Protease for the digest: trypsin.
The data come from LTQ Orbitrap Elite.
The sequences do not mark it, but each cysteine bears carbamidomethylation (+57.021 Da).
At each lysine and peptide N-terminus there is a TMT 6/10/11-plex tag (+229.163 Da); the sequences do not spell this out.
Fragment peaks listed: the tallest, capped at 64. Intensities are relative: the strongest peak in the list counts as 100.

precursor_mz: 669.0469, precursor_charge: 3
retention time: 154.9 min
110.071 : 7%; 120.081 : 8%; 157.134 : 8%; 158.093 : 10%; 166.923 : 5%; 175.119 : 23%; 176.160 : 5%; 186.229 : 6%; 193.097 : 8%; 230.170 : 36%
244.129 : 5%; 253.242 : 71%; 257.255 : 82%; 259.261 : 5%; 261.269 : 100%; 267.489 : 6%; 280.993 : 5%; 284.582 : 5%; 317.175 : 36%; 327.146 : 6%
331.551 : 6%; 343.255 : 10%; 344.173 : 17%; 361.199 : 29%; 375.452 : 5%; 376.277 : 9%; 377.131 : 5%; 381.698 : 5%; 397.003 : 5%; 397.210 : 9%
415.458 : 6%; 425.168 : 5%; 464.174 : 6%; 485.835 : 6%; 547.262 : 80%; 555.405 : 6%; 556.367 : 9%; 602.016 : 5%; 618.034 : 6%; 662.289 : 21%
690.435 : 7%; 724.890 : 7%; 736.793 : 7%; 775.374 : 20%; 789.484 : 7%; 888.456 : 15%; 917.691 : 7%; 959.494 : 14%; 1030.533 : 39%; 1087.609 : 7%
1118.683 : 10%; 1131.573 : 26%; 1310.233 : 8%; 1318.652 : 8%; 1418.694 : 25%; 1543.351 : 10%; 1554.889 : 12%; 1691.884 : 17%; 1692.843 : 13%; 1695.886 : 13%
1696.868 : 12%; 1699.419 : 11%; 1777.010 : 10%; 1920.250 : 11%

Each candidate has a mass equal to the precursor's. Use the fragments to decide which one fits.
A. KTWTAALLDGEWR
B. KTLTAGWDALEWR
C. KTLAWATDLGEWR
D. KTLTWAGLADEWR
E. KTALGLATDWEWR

Candidate A, KTWTAALLDGEWR. Series b and y, matched ions: 10 for A, 3 for B, 5 for C, 3 for D and 3 for E.

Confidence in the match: 99%
What each peak is: y1 at 175.119, y2 at 361.199, y4 at 547.262, y5 at 662.289, y6 at 775.374, y7 at 888.456, y8 at 959.494, y9 at 1030.533, y10 at 1131.573, y12 at 1418.694, y1-NH3 at 158.093, y2-NH3 at 344.173, TAA internal at 244.129, intact tag at 230.170